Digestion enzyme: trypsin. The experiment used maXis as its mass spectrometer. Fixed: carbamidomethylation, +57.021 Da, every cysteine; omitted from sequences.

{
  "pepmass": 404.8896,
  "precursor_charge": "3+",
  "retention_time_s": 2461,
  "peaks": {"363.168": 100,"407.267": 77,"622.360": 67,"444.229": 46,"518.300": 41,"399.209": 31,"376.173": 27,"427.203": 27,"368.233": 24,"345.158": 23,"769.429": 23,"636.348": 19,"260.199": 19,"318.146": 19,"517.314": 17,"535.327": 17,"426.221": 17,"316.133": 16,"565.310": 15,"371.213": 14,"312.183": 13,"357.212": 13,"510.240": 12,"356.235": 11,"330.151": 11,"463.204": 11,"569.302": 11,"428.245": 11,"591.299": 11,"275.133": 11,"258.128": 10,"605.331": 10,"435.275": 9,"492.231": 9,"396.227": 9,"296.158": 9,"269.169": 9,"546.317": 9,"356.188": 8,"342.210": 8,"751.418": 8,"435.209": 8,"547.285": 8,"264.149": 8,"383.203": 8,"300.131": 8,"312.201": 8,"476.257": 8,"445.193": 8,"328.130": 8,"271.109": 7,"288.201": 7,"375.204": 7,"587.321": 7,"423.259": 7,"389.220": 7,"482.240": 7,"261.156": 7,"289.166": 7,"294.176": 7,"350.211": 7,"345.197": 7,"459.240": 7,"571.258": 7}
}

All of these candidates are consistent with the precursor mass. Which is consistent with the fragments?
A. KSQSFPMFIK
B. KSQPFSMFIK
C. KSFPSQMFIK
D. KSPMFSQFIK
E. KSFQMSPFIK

Answer: D, KSPMFSQFIK. b and y ions matched: 2 for A, 2 for B, 3 for C, 7 for D and 2 for E.

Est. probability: 99%
Peak annotations:
ion	m/z
int FSQ	363.168
y3	407.267
y5	622.360
b4	444.229
y4-17	518.300
prec-17(3+)	399.209
int PMF	376.173
b4-17	427.203
int FSQ-18	345.158
y6	769.429
y2	260.199
y4-18	517.314
y4	535.327
b4-18	426.221
int SPM	316.133
int FSQF	510.240
int SPMF	463.204
b5	591.299
y5-17	605.331
y6-18	751.418
int SQFI	476.257
int QFI	389.220